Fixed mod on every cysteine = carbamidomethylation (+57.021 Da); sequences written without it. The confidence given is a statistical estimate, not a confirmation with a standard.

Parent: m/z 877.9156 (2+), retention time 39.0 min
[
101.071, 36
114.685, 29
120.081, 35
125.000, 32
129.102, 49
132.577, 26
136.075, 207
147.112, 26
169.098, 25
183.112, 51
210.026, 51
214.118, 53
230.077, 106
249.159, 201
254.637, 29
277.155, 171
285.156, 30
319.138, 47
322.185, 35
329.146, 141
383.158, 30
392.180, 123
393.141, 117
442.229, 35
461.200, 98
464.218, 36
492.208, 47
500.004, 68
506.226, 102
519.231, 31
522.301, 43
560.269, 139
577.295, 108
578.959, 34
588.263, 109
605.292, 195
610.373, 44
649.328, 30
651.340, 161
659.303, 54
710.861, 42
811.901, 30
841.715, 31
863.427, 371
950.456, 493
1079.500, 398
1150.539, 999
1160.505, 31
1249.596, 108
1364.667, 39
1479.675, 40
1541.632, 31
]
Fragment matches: y2 = 322.185 | y4 = 522.301 | y5 = 651.340 | y7 = 863.427 | y8 = 950.456 | y9 = 1079.500 | y10 = 1150.539 | y11 = 1249.596 | b2 = 277.155 | b3 = 392.180 | b4 = 506.226 | b5 = 605.292 | b5-NH3 = 588.263 | b6-NH3 = 659.303 | a2 = 249.159 | a5 = 577.295 | internal-NV = 214.118 | internal-DN = 230.077 | internal-NVA = 285.156 | internal-DNV = 329.146 | internal-YDN = 393.141 | internal-YDNV = 492.208 | immonium F = 120.081 | immonium Y = 136.075
What it could be:
* LYDNVAESPDELSFR (near certain, 99%)
PTMs: none
Precursor error: +0.4 ppm
Bond coverage: 10 of 14
Protein match: Breast cancer anti-estrogen resistance protein 1 (BCAR1, P56945)
Species: Homo sapiens
Order taken from the database: L1-Y2, P9-D10, L12-S13, F14-R15

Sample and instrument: The sample analysed here came from Homo sapiens. Recorded for this sample: strain: HUVEC; material: endothelial cell lysate immunoprecipitate; genotype: p130Cas 15F mutant overexpression; treatment: untreated; time: 0 min; extract: p130Cas IP; method: nanoLC-MS/MS Q Exactive, label-free DDA. The fragmentation method was HCD.